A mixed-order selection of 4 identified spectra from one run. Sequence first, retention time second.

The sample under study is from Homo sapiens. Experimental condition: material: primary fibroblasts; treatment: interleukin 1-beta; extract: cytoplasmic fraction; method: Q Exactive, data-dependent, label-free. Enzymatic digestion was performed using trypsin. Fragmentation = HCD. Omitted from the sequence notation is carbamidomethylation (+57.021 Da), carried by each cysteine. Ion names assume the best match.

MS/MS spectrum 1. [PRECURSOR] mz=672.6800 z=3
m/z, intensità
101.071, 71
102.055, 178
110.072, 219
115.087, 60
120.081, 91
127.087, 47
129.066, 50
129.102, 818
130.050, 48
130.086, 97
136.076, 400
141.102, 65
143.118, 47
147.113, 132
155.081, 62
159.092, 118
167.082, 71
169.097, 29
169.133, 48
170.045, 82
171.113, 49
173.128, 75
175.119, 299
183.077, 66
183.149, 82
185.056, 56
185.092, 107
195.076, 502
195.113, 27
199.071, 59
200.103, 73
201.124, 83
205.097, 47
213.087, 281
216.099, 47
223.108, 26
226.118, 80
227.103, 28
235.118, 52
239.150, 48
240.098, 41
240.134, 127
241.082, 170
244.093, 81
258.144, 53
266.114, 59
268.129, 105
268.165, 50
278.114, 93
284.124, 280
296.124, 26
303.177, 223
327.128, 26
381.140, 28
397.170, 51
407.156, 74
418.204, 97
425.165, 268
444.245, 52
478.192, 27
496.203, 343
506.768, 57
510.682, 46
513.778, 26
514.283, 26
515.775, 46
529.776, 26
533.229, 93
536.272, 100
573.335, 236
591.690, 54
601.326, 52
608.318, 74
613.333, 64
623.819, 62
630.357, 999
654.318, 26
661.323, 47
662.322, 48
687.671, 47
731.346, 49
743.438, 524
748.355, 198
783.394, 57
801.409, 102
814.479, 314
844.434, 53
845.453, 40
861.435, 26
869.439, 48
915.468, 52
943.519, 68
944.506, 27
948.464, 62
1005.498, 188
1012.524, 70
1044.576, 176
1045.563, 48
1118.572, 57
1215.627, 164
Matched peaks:
y1	175.119
y3	303.177
y7	748.355
y10	1005.498
immonium E	102.055
y12	1215.627
b2-NH3	240.134
b7	801.409
y4	418.204
y5	533.229
b2-H2O^2	120.081
y12^2	608.318
immonium Q	101.071
y9	948.464
y11	1118.572
b7-H2O	783.394
b2-H2O	239.150
y6	661.323
y8	861.435
Best match: KQSINETPLGSLSKDDGAR
Est. probability: 90%
Elution time: 33.0 minutes

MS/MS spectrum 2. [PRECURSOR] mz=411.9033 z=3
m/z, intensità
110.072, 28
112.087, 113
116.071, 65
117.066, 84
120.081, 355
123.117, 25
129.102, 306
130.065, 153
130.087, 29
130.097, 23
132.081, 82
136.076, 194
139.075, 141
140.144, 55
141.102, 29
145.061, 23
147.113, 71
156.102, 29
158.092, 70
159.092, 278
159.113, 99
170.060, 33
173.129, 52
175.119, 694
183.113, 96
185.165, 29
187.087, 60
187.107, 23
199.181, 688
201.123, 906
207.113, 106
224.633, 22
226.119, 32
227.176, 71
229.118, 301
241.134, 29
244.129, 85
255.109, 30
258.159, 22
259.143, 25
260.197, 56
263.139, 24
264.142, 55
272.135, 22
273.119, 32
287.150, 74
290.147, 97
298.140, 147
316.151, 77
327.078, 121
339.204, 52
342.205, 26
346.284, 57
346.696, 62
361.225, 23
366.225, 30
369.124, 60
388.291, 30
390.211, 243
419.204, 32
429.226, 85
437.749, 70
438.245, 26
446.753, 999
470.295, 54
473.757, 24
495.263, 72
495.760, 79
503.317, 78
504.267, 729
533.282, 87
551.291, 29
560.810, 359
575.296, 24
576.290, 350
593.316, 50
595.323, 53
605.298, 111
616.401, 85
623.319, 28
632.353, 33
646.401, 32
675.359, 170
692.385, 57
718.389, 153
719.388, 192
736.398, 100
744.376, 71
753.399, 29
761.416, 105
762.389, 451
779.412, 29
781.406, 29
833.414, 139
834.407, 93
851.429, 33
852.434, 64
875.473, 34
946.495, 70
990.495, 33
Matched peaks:
y7^2	446.753
internal LS	201.123
y8^2	504.267
y1	175.119
a2	199.181
y6-NH3	762.389
y9^2	560.810
immonium F	120.081
y4-NH3	576.290
internal LD	229.118
y6^2	390.211
y5-NH3	675.359
internal DLS-H2O	298.140
immonium R-NH3	112.087
internal SV-CO	159.113
y2	290.147
internal LS-H2O	183.113
y8-H2O^2 isotope	495.760
internal DLS	316.151
y8-H2O^2	495.263
b2	227.176
y1-NH3	158.092
y7-H2O^2	437.749
y5^2	346.696
y5	692.385
internal LS-CO	173.129
y4	593.316
y7-NH3	875.473
y8-NH3	990.495
y2-NH3	273.119
internal FRD	419.204
y6	779.412
y7-NH3^2	438.245
b3	342.205
internal SV	187.107
y2-H2O	272.135
Best match: LLDLSVFRDR
Est. probability: 99%
Elution time: 126.8 minutes

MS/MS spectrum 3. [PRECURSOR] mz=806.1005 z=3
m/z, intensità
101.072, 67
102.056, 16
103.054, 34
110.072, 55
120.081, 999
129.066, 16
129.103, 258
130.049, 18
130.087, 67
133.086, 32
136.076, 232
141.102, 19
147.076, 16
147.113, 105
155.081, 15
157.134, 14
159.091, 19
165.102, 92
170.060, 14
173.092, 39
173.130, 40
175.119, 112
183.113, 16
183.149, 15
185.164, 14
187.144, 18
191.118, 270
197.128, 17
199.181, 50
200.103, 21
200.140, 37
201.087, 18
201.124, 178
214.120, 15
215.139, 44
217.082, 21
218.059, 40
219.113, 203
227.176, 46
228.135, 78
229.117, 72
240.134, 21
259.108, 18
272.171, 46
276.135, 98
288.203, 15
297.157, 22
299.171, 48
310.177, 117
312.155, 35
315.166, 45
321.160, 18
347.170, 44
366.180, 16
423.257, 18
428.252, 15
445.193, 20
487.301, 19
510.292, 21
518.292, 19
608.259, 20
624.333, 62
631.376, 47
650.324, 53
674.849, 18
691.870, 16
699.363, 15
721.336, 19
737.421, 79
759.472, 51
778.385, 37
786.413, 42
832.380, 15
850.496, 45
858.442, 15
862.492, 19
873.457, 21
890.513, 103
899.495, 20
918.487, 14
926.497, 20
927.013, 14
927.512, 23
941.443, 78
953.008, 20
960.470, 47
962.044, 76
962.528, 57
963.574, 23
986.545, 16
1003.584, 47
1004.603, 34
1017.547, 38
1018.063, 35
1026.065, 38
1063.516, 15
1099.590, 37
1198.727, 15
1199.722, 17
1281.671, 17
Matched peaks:
immonium F	120.081
a2	191.118
y1-H2O	129.103
immonium Y	136.076
b2	219.113
internal SL	201.124
y2	310.177
y1	147.113
internal FQ	276.135
y6	737.421
internal IN	228.135
y16^2	962.044
internal EV	229.117
y1-NH3	130.087
immonium Q	101.072
y5	624.333
internal LI-CO	199.181
internal LI	227.176
internal INS	315.166
y7	850.496
internal AFQ	347.170
internal SL-CO	173.130
internal AE-CO	173.092
y17-NH3^2	1017.547
y17^2	1026.065
internal IN-CO	200.140
y18^2	1099.590
y8	963.574
internal INS-H2O	297.157
internal QA	200.103
y4	510.292
y16-H2O^2	953.008
y15^2	926.497
y3	423.257
internal AE	201.087
y2-NH3^2	147.076
internal SL-H2O	183.113
immonium E	102.056
b3	366.180
b9	1063.516
internal IINS	428.252
internal VN	214.120
Best match: FAFQAEVNRMMKLIINSLYK
Est. probability: 99%
Elution time: 235.4 minutes

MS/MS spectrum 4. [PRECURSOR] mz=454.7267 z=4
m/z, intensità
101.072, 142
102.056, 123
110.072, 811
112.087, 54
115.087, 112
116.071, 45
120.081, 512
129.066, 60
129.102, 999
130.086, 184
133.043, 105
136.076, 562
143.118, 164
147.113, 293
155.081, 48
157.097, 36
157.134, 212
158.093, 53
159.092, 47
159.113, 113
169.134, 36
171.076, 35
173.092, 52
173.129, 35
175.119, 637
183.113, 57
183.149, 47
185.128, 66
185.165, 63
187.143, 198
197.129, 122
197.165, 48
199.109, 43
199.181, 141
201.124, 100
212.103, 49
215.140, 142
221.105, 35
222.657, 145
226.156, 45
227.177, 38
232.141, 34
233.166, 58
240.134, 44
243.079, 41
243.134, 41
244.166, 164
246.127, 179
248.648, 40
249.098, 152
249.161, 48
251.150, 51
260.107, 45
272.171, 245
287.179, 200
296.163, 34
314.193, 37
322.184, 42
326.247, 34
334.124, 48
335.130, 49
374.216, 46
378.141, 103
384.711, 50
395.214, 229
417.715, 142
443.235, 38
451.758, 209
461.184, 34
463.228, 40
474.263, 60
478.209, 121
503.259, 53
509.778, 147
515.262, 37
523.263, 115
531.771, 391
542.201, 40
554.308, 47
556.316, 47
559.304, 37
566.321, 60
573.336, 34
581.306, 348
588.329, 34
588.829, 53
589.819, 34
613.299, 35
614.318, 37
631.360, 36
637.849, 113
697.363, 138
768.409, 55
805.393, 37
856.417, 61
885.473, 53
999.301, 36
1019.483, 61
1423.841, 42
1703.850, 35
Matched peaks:
immonium H	110.072
y1	175.119
y8^2	531.771
y9^2	581.306
y6^2	395.214
y7^2	451.758
y4^2	287.179
y3^2	222.657
immonium Q	101.072
immonium E	102.056
y8-NH3^2	523.263
y10^2	637.849
immonium C(cam)	133.043
immonium R-NH3	112.087
y1-NH3	158.093
y7-NH3	885.473
b2-CH4SO	212.103
y4-NH3	556.316
b4	542.201
y2-NH3	314.193
Best match: M[+15.9949]QEHIVCLTDEIRR
Est. probability: 90%
Also possible: MQEH[+15.9949]IVCLTDEIRR, 10%
Elution time: 47.3 minutes